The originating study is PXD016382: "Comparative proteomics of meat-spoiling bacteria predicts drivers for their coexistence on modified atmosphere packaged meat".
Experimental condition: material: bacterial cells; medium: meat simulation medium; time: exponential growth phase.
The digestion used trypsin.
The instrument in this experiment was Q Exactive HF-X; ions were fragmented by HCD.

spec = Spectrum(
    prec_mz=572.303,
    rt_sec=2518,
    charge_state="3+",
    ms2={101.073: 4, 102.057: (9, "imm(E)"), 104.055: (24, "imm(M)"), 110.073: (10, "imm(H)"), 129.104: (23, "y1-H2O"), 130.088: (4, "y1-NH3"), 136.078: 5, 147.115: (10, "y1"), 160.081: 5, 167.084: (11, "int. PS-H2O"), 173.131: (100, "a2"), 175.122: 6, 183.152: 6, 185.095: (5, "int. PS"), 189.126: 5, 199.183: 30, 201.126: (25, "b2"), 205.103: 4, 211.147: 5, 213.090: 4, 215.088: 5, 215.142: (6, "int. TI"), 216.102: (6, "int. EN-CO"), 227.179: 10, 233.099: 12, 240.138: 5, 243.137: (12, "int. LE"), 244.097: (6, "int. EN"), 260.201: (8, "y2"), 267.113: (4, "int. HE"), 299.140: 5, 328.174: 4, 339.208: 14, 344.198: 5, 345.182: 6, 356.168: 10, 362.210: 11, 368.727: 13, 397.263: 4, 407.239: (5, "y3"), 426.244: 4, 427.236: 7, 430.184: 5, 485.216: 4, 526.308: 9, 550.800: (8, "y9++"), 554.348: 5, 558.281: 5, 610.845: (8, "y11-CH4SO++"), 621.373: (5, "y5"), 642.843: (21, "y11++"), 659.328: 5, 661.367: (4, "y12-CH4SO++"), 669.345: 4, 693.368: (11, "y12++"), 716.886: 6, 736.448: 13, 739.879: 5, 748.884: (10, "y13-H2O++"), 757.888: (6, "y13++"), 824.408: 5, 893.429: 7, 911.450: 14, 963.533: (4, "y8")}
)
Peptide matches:
* SLETPSHENVTIM(ox)LK, 0.99
Modified residues: oxidation on M13
Calculated monoisotopic mass: 1713.8607 Da
Explained intensity: 55%
Order not shown by the fragments: S1-L2, P5-S6, E8-V10, T11-I12